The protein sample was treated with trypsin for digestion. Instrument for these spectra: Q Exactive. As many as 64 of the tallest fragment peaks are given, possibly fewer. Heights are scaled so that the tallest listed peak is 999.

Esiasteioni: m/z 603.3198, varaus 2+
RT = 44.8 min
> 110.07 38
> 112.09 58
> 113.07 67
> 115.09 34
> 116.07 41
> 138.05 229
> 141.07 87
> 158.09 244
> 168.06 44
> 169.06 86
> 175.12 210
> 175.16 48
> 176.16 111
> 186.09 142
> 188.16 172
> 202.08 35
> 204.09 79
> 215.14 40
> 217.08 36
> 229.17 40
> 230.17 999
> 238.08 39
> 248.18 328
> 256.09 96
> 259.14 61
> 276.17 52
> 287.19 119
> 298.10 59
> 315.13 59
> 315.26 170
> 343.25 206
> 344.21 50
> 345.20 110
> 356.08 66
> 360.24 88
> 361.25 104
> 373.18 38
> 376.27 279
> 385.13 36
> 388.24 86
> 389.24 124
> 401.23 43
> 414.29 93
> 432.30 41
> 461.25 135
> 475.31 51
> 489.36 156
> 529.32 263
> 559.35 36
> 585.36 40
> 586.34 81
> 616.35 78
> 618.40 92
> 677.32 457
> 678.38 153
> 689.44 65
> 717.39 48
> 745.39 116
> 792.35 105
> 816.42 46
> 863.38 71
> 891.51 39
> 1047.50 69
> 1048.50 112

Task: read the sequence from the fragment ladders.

The neutral mass is 1204.625 Da for the 2+ precursor at m/z 603.3198.

Here is the y series, read from the C-terminus and starting from water plus a proton (19.018):
y1 175.12: +156.10 = R
y2 276.17: +101.05 = T
y4 461.25: +185.08 = a gap, perhaps A + N, or G + Q
y6 677.32: +216.07 = a gap, perhaps D + T, or E + S
y7 792.35: +115.03 = a gap consistent with D
y8 863.38: +71.03 = A
Difference between MH+ and the last y ion: 342.25 = L/I with the terminal +229.16

b series, read from the N-terminus, beginning at a proton (1.007):
b1 343.25: +342.24 = L/I with the terminal +229.16
b2 414.29: +71.04 = A
b3 529.32: +115.03 = a gap consistent with D
b4 616.35: +87.03 = S
b5 745.39: +129.04 = E
b6 816.42: +71.03 = A
What is left from the last b ion to MH+ less water: 371.20 = a gap, not read here

Between the cleavages of b 816.42 and y 276.17, by the precursor mass: 114.05 = N

These singly charged ions give only part of the sequence: (+229.16)-LA(115.03 Da)SEANTR. Read L as L or I.

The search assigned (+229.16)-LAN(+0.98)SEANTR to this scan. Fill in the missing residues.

115.03 Da is N(+0.98), whose residues add up to 115.027.
Whole peptide: calculated 1204.625 Da, measured 1204.625.

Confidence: 0.99
Ions assigned: 175.12 (y1) | 276.17 (y2) | 461.25 (y4) | 677.32 (y6) | 792.35 (y7) | 863.38 (y8) | 343.25 (b1) | 414.29 (b2) | 529.32 (b3) | 616.35 (b4) | 745.39 (b5) | 816.42 (b6) | 158.09 (y1-NH3) | 259.14 (y2-NH3) | 373.18 (y3-NH3) | 315.26 (a1) | 717.39 (a5) | 315.13 (int(EAN)) | 112.09 (imm. R-NH3) | 230.17 (intact tag)